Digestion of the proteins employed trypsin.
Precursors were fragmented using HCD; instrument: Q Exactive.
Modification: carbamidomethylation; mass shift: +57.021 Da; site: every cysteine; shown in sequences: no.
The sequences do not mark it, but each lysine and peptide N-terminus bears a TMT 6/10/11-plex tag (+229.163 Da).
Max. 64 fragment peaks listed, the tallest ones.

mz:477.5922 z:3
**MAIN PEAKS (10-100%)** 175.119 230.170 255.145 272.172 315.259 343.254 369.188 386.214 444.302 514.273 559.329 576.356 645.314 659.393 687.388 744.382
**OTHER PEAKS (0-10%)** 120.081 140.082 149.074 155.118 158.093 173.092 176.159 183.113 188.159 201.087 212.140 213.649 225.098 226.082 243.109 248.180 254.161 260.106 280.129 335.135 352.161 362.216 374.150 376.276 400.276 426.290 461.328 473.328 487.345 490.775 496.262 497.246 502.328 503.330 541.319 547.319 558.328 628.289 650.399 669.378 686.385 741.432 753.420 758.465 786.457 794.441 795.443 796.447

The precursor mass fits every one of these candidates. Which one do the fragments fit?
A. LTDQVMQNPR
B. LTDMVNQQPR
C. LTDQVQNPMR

Answer: A

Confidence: almost certain, 99%
Explained peaks: y1-17 158.093; y1 175.119; intact tag 230.170; internal QN 243.109; y2-18 254.161; y2-17 255.145; internal MQ 260.106; y2 272.172; a1 315.259; b1 343.254; y3-17 369.188; internal MQN 374.150; y3 386.214; b2-18 426.290; b2 444.302; y4-18 496.262; y4-17 497.246; y4 514.273; b3-18 541.319; b3 559.329; y5-17 628.289; y5 645.314; a4 659.393; b4-18 669.378; b4 687.388; y6 744.382; a5 758.465; b5 786.457